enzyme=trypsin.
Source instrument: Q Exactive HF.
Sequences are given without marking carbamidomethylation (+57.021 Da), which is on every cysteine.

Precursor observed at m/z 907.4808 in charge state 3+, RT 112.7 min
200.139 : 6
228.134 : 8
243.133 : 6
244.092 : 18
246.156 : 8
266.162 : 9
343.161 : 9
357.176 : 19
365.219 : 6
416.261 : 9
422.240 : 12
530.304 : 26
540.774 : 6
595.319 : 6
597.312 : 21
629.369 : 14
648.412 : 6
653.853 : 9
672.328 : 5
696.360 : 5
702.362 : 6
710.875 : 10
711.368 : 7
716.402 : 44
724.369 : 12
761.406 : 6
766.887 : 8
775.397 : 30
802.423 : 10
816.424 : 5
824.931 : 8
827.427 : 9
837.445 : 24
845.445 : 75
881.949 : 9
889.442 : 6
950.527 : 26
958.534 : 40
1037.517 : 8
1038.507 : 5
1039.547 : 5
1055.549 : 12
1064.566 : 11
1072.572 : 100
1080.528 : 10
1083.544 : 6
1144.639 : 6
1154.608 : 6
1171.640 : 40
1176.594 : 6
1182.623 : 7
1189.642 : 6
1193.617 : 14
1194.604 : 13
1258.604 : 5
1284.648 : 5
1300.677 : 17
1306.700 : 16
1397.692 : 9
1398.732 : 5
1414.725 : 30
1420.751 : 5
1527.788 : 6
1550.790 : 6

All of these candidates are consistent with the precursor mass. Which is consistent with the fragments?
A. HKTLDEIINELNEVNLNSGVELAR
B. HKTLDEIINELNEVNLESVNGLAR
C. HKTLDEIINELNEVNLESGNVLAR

B
Number of matched b and y ions: 23 for A, 27 for B and 25 for C.

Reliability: confident, 99%
What each peak is: y2 +AR at 246.156; y4 +GL at 416.261; y5 +N at 530.304; y6 +V at 629.369; y7 +S at 716.402; y8 +E at 845.445; y9 +L at 958.534; y10 +N at 1072.572; y11 +V at 1171.640; y12 +E at 1300.677; y13 +N at 1414.725; y14 +L at 1527.788; b2 +HK at 266.162; b5 +TLD at 595.319; b6 +E at 724.369; b7 +I at 837.445; b8 +I at 950.527; b9 +N at 1064.566; b10 +E at 1193.617; b10 2+ at 597.312; b11 +L at 1306.700; b11 2+ at 653.853; b12 +N at 1420.751; b12 2+ at 710.875; b13 2+ +E at 775.397; b14 2+ +V at 824.931; b15 2+ +N at 881.949; y8-H2O at 827.427; y10-NH3 at 1055.549; y11-NH3 at 1154.608; y13-NH3 at 1397.692; b10-NH3 at 1176.594; b12-NH3 2+ at 702.362; b13-NH3 2+ at 766.887; b14-NH3 2+ at 816.424; b18-H2O 2+ at 1037.517; int(IN-CO) at 200.139; int(IN) at 228.134; int(EI) at 243.133; int(NE) at 244.092; int(NEV) at 343.161; int(INE) at 357.176